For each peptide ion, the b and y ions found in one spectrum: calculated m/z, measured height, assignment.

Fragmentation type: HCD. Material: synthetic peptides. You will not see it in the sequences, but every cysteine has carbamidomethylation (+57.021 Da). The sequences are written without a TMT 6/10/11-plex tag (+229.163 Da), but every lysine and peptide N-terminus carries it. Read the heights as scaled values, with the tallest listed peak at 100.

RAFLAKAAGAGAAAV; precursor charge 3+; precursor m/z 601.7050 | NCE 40
mz 118.0863 intens 25 [y1], mz 189.1234 intens 27 [y2], mz 193.6393 intens 1 [b1^2], mz 260.1605 intens 1 [y3], mz 386.2713 intens 4 [b1], mz 573.3816 intens 8 [b6^2]
mz 608.9001 intens 9 [b7^2], mz 644.4187 intens 9 [b8^2], mz 672.9294 intens 19 [b9^2], mz 708.4480 intens 22 [b10^2], mz 717.4609 intens 1 [b4], mz 736.9587 intens 100 [b11^2]
mz 772.4773 intens 61 [b12^2], mz 788.4980 intens 1 [b5], mz 807.9958 intens 18 [b13^2], mz 843.5144 intens 3 [b14^2]

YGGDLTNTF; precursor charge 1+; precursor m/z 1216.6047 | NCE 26
mz 393.2336 intens 26 [b1], mz 450.2550 intens 8 [b2], mz 507.2765 intens 6 [b3], mz 622.3034 intens 100 [b4], mz 735.3875 intens 41 [b5], mz 824.3785 intens 6 [y8]
mz 836.4351 intens 55 [b6], mz 950.4781 intens 62 [b7], mz 1051.5258 intens 70 [b8]

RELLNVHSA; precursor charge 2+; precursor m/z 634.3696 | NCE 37
mz 177.0870 intens 7 [y2], mz 314.1459 intens 56 [y3], mz 371.2447 intens 3 [b4^2], mz 386.2713 intens 8 [b1], mz 413.2143 intens 4 [y4], mz 428.2661 intens 100 [b5^2]
mz 477.8003 intens 60 [b6^2], mz 515.3139 intens 8 [b2], mz 527.2573 intens 3 [y5], mz 546.3298 intens 67 [b7^2], mz 589.8458 intens 27 [b8^2], mz 628.3979 intens 5 [b3]
mz 640.3413 intens 1 [y6], mz 741.4821 intens 8 [b4], mz 855.5250 intens 59 [b5], mz 954.5934 intens 51 [b6], mz 1091.6523 intens 2 [b7]

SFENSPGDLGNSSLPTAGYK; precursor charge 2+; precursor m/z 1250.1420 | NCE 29
mz 317.2022 intens 8 [b1], mz 376.2757 intens 25 [y1], mz 464.2707 intens 8 [b2], mz 539.3391 intens 8 [y2], mz 593.3132 intens 17 [b3], mz 596.3605 intens 25 [y3]
mz 667.3976 intens 17 [y4], mz 707.3562 intens 25 [b4], mz 794.3882 intens 42 [b5], mz 865.4981 intens 100 [y6], mz 978.5822 intens 17 [y7], mz 1063.4894 intens 58 [b8]
mz 1065.6141 intens 8 [y8], mz 1152.6462 intens 8 [y9], mz 1176.5735 intens 17 [b9], mz 1233.5948 intens 8 [b10], mz 1323.7106 intens 17 [y11], mz 1436.7947 intens 33 [y12]
mz 1521.7019 intens 8 [b13], mz 1634.7859 intens 25 [b14], mz 1705.8959 intens 17 [y15]

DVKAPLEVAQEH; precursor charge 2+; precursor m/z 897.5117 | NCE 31
mz 156.0768 intens 73 [y1], mz 285.1194 intens 20 [y2], mz 345.1971 intens 20 [b1], mz 413.1779 intens 7 [y3], mz 444.2656 intens 5 [b2], mz 484.2150 intens 19 [y4]
mz 541.8524 intens 4 [b6^2], mz 583.2834 intens 10 [y5], mz 606.3737 intens 26 [b7^2], mz 655.9078 intens 33 [b8^2], mz 691.4264 intens 34 [b9^2], mz 725.4168 intens 13 [y11^2]
mz 755.4557 intens 48 [b10^2], mz 801.5234 intens 11 [b3], mz 819.9770 intens 100 [b11^2], mz 872.5605 intens 22 [b4], mz 922.4629 intens 7 [y8], mz 1211.7400 intens 16 [b7]
mz 1310.8083 intens 9 [b8], mz 1381.8456 intens 12 [b9], mz 1509.9041 intens 9 [b10], mz 1638.9467 intens 16 [b11]

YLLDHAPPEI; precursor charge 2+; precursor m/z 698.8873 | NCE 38
mz 261.1445 intens 3 [y2], mz 358.1973 intens 40 [y3], mz 393.2336 intens 10 [b1], mz 436.2474 intens 27 [b5^2], mz 455.2500 intens 100 [y4], mz 471.7660 intens 9 [b6^2]
mz 506.3176 intens 16 [b2], mz 520.2924 intens 4 [b7^2], mz 526.2871 intens 1 [y5], mz 619.4017 intens 12 [b3], mz 734.4286 intens 79 [b4], mz 871.4875 intens 40 [b5]
mz 942.5247 intens 17 [b6]

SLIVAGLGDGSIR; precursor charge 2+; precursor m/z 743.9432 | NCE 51
mz 175.1190 intens 56 [y1], mz 288.2030 intens 8 [y2], mz 317.2022 intens 100 [b1], mz 375.2350 intens 3 [y3], mz 430.2863 intens 77 [b2], mz 432.2565 intens 47 [y4]
mz 543.3704 intens 51 [b3], mz 547.2834 intens 2 [y5], mz 604.3049 intens 2 [y6], mz 642.4388 intens 21 [b4], mz 713.4759 intens 8 [b5], mz 770.4974 intens 12 [b6]
mz 774.4105 intens 2 [y8], mz 845.4476 intens 2 [y9], mz 944.5160 intens 1 [y10]

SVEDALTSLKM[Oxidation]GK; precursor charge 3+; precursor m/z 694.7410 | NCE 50
mz 317.2022 intens 44 [b1], mz 376.2757 intens 12 [y1], mz 416.2707 intens 19 [b2], mz 433.2972 intens 23 [y2], mz 545.3132 intens 20 [b3], mz 660.3402 intens 100 [b4]
mz 731.3773 intens 47 [b5], mz 844.4614 intens 19 [b6], mz 945.5090 intens 9 [b7], mz 1032.5410 intens 6 [b8], mz 1145.6251 intens 2 [b9]

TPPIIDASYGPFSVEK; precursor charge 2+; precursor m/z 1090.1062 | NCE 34
mz 331.2179 intens 96 [b1], mz 376.2757 intens 37 [y1], mz 428.2707 intens 2 [b2], mz 505.3183 intens 25 [y2], mz 604.3867 intens 10 [y3], mz 638.4075 intens 14 [b4]
mz 691.4188 intens 13 [y4], mz 751.4915 intens 10 [b5], mz 838.4872 intens 2 [y5], mz 866.5185 intens 20 [b6], mz 876.4745 intens 2 [y14^2], mz 925.0009 intens 100 [y15^2]
mz 935.5400 intens 21 [y6], mz 937.5556 intens 6 [b7], mz 992.5614 intens 33 [y7], mz 1024.5876 intens 6 [b8], mz 1155.6248 intens 13 [y8], mz 1187.6510 intens 6 [b9]
mz 1242.6567 intens 13 [y9], mz 1244.6724 intens 6 [b10], mz 1313.6938 intens 21 [y10], mz 1428.7208 intens 10 [y11], mz 1488.7936 intens 1 [b12], mz 1541.8049 intens 5 [y12]
mz 1654.8889 intens 1 [y13], mz 1751.9418 intens 2 [y14], mz 1848.9945 intens 7 [y15]

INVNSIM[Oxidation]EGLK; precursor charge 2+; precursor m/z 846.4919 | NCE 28
mz 343.2543 intens 100 [b1], mz 376.2757 intens 86 [y1], mz 457.2972 intens 57 [b2], mz 489.3598 intens 14 [y2], mz 546.3813 intens 71 [y3], mz 556.3656 intens 43 [b3]
mz 670.4086 intens 29 [b4], mz 675.4238 intens 29 [y4], mz 757.4406 intens 29 [b5], mz 822.4592 intens 29 [y5], mz 870.5247 intens 43 [b6], mz 1136.6183 intens 14 [y8]
mz 1146.6027 intens 14 [b8], mz 1349.7296 intens 14 [y10]

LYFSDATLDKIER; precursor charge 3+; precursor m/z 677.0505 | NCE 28
mz 175.1190 intens 34 [y1], mz 304.1616 intens 2 [y2], mz 343.2543 intens 14 [b1], mz 387.7554 intens 78 [y4^2], mz 417.2456 intens 2 [y3], mz 445.2689 intens 4 [y5^2]
mz 501.8109 intens 2 [y6^2], mz 506.3176 intens 6 [b2], mz 552.3347 intens 3 [y7^2], mz 587.8533 intens 100 [y8^2], mz 645.3668 intens 4 [y9^2], mz 653.3860 intens 5 [b3]
mz 688.8828 intens 3 [y10^2], mz 740.4180 intens 2 [b4], mz 762.4170 intens 5 [y11^2], mz 806.9530 intens 3 [b10^2], mz 843.9487 intens 11 [y12^2], mz 855.4450 intens 23 [b5]
mz 863.4950 intens 2 [b11^2], mz 926.4821 intens 3 [b6], mz 928.0163 intens 18 [b12^2], mz 1027.5298 intens 2 [b7], mz 1255.6407 intens 6 [b9]

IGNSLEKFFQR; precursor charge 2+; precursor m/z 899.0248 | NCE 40
mz 175.1190 intens 100 [y1], mz 303.1775 intens 16 [y2], mz 343.2543 intens 93 [b1], mz 400.2757 intens 44 [b2], mz 450.2459 intens 27 [y3], mz 477.7898 intens 14 [y5^2]
mz 514.3187 intens 47 [b3], mz 542.3110 intens 6 [y6^2], mz 597.3143 intens 32 [y4], mz 598.8531 intens 6 [y7^2], mz 600.8713 intens 30 [b7^2], mz 601.3507 intens 53 [b4]
mz 642.3691 intens 6 [y8^2], mz 674.4055 intens 32 [b8^2], mz 714.4348 intens 33 [b5], mz 727.9013 intens 11 [y10^2], mz 747.9397 intens 25 [b9^2], mz 811.9689 intens 35 [b10^2]
mz 843.4774 intens 62 [b6], mz 954.5723 intens 87 [y5], mz 1083.6149 intens 24 [y6], mz 1196.6989 intens 21 [y7], mz 1200.7352 intens 19 [b7], mz 1283.7310 intens 33 [y8]
mz 1347.8037 intens 7 [b8], mz 1397.7739 intens 16 [y9], mz 1454.7953 intens 96 [y10], mz 1622.9307 intens 58 [b10]

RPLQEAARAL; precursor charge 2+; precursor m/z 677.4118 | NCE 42
mz 132.1019 intens 10 [y1], mz 203.1390 intens 10 [y2], mz 359.2401 intens 4 [y3], mz 386.2713 intens 59 [b1], mz 427.2583 intens 28 [b5^2], mz 430.2773 intens 5 [y4]
mz 462.7769 intens 20 [b6^2], mz 484.7798 intens 4 [y9^2], mz 498.2954 intens 15 [b7^2], mz 501.3144 intens 32 [y5], mz 576.3459 intens 29 [b8^2], mz 596.4081 intens 5 [b3]
mz 611.8645 intens 5 [b9^2], mz 630.3569 intens 7 [y6], mz 724.4667 intens 4 [b4], mz 758.4155 intens 9 [y7], mz 853.5093 intens 14 [b5], mz 871.4996 intens 4 [y8]
mz 924.5464 intens 9 [b6], mz 968.5524 intens 100 [y9], mz 995.5836 intens 11 [b7]